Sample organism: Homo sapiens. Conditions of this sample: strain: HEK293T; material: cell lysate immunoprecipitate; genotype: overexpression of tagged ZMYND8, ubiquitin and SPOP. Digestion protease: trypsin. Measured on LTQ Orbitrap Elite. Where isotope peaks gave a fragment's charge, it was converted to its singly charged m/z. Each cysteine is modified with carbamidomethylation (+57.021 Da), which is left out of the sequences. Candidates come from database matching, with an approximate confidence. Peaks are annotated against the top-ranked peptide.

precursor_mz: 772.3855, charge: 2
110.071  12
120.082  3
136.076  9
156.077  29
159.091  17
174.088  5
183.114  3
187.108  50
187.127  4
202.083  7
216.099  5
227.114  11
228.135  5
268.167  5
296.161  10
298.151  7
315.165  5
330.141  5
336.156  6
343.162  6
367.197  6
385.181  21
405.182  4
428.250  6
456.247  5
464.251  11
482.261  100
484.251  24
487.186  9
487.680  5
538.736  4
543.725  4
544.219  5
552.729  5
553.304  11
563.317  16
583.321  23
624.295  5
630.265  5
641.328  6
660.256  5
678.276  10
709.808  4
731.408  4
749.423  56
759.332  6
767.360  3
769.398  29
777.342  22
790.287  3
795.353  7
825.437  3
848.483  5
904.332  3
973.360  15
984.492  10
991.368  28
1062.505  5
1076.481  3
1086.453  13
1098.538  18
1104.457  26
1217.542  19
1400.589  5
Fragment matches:
mz,ion
482.26,y5
749.42,y8
187.11,y2
777.34,b8-H2O
563.32,int. PVAPPT
553.30,y6
464.25,y5-H2O
678.28,b7-H2O
296.16,int. PPT
136.08,Y immonium
795.35,b8
367.20,y4-H2O
336.16,int. ATY
848.48,y9
1062.51,b11
268.17,int. PVA
731.41,y8-H2O
767.36,a8
Match: GSESATYVPVAPPTPA
P(correct): 90%
Modifications: none
Chemical formula: C69H106N16O24
Error: -0.1 ppm
Matched intensity: 43%
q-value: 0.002
Taxon: Homo sapiens
Neutral mass: 1542.756 Da
Order taken from the database: G1-Y7, P9-V10, P12-T14, P15-A16